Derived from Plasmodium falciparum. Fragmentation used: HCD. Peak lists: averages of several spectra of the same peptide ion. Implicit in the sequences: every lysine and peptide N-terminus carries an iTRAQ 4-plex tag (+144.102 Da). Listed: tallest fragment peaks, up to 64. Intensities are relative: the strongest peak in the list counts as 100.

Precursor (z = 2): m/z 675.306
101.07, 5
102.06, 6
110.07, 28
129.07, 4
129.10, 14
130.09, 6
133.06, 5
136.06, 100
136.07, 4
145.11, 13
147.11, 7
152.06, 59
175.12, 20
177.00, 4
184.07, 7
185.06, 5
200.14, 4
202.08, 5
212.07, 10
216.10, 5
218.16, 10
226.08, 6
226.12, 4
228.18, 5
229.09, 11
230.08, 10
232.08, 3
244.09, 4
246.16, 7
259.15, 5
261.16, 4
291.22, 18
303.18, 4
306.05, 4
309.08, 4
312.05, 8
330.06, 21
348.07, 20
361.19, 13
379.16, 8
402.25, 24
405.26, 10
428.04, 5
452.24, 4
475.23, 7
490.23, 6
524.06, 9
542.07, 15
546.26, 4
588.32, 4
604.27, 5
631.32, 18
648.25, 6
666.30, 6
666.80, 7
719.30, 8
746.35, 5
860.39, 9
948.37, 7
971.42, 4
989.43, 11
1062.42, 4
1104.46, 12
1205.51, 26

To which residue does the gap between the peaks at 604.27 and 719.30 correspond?
A gap of 115.03 fits aspartate (D), residue mass 115.03.

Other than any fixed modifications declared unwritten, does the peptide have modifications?
Nope.

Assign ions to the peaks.
175.12  y1
402.25  y3
631.32  y5
746.35  y6
860.39  y7
989.43  y8
1104.46  y9
246.16  b1
361.19  b2
490.23  b3
604.27  b4
719.30  b5
948.37  b7
1062.42  b8
971.42  y8-H2O
218.16  a1
666.30  parent-H2O^2
666.80  parent-NH3^2
102.06  immonium E
145.11  intact tag

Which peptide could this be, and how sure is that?
TDENDNDNIR
Conf.: high, 99%

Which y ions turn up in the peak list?
y1, y3, y5, y6, y7, y8 and y9.